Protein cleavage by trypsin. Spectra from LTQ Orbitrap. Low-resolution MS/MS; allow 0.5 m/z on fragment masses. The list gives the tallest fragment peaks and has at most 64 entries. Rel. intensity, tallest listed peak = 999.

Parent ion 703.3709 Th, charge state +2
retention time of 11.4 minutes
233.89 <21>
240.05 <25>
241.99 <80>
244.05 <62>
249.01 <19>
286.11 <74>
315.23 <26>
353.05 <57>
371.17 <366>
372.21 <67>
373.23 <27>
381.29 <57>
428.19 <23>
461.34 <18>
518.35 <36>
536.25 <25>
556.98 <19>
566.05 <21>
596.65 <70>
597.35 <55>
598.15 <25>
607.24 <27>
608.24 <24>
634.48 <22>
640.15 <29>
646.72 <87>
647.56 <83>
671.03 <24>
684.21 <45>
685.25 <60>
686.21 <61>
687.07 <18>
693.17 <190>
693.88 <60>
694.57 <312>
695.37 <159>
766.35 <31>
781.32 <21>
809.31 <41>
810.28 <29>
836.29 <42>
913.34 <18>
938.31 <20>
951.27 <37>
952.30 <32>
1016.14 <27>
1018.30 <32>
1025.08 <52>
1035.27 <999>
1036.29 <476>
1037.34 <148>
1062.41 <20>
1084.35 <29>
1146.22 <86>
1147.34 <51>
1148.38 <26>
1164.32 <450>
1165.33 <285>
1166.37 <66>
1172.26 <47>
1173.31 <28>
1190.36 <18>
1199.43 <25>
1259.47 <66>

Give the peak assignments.
1035.27 y9+ | 1036.29 y9+ iso1 | 1164.32 y10+ | 371.17 b3+ | 694.57 prec-H2O++ | 1165.33 y10+ iso1 | 693.17 b6-H2O+ | 646.72 y11++ | 241.99 b2+ | 372.21 b3+ iso1 | 1259.47 b11+ | 353.05 b3-H2O+ | 381.29 y3+ | 597.35 b5+ | 809.31 y7+ | 518.35 y9++ | 1018.30 y9-NH3+ | 598.15 b5+ iso1 | 781.32 b7-NH3+ | 233.89 y2+ | 938.31 y8+

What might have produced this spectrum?
IKEPENSNIFSK
Est. probability: 0.99
Could also be: none found